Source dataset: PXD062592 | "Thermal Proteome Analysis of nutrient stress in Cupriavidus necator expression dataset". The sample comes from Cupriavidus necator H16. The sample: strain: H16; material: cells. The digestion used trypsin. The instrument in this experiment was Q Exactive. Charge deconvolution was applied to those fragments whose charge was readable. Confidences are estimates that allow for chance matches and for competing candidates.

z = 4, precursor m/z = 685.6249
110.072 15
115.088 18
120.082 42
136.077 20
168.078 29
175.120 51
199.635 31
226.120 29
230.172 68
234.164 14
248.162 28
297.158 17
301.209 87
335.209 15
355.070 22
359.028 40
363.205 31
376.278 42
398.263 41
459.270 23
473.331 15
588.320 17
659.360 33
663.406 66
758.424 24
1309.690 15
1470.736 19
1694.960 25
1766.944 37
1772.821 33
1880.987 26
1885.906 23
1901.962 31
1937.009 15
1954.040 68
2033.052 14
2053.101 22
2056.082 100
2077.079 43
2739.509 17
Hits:
* [+229.1629]-APPPAPQAFLIIAPDNTVTVAVNR + a potassium ion in place of a proton (+37.956 Da) (site open) - 0.40
Observed mass: 2738.470 Da
Labelled peaks:
175.120 y1
459.270 y4
2077.079 y19
301.209 b1
398.263 b2
663.406 b5
1766.944 b15
1880.987 b16
2739.509 precursor
297.158 int(APQ)
363.205 int(PPPA)
588.320 int(PPPAPQ)
120.082 immonium F
230.172 tag ion